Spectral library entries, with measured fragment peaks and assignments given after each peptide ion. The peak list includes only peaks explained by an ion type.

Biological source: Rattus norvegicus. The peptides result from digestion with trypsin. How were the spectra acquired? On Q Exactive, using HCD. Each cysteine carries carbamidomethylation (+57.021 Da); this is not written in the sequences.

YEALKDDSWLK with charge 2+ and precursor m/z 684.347
    147.1127: 505 (y1)
    157.1339: 118 (AL-CO internal)
    159.0916: 276 (W immonium)
    185.1295: 86 (AL internal)
    201.0872: 50 (EA internal)
    242.1874: 82 (y2-H2O)
    260.1969: 306 (y2)
    265.1182: 794 (a2)
    274.1193: 55 (SW internal)
    293.1131: 999 (b2)
    364.1502: 795 (b3)
    429.2498: 302 (y3-NH3)
    446.2777: 57 (y3)
    449.2422: 81 (a4)
    477.2353: 59 (b4)
    533.3062: 242 (y4)
    538.2920: 145 (y9++)
    593.8073: 80 (y10-H2O++)
    602.8084: 92 (y10++)
    648.3333: 137 (y5)
    720.3578: 66 (b6)
    745.3502: 217 (y6-H2O)
    763.3618: 487 (y6)
    835.3886: 94 (b7)
    891.4556: 625 (y7)
    922.4236: 104 (b8)
    1004.5383: 304 (y8)
    1075.5784: 501 (y9)
    1108.4928: 172 (b9)
    1204.6132: 74 (y10)
    1221.5795: 57 (b10)
Reliability: 99%